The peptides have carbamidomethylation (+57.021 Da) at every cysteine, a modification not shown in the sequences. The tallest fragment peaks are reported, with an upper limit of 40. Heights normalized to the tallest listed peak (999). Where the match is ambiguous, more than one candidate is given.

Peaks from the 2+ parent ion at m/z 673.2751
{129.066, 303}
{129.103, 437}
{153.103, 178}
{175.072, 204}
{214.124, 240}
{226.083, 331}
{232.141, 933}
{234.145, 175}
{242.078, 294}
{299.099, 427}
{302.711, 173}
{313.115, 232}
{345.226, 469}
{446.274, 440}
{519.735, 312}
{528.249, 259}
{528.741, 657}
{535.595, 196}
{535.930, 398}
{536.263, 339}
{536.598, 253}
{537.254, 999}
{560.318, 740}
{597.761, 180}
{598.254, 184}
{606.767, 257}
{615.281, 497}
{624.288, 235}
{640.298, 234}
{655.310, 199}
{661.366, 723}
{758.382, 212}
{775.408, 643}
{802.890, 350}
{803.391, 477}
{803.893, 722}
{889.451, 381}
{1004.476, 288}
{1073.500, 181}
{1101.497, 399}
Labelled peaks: 537.254 y10-H3PO4²⁺; 232.141 y2; 560.318 y5; 661.366 y6; 775.408 y7; 345.226 y3; 446.274 y4; 889.451 y8; 1004.476 y9; 624.288 precursor-H3PO4²⁺; 758.382 y7-NH3; 175.072 b2; 1073.500 y10-H3PO4
Peptide: SSS(ph)DNNTNTLGR [99%]
Calculated mass: 1344.5307 Da
Bond coverage: 9 of 11
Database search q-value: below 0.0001
Precursor neutral mass: 1344.536 Da
Residues the ladder does not order: G11-R12

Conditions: The sample was taken from Homo sapiens. Postmortem brain regions affected in the limbic stage of Alzheimer's disease (Braak III-IV) were compared with control brains by global proteomics, acetylation stoichiometry and phosphoproteomics. The regions are total hippocampus, CA1, entorhinal cortex and perirhinal cortex. Only 7 runs are deposited here, all from Alzheimer's disease tissue, mostly phosphoproteome runs. The proteins underwent trypsin digestion. How were the spectra acquired? On Q Exactive HF, using HCD.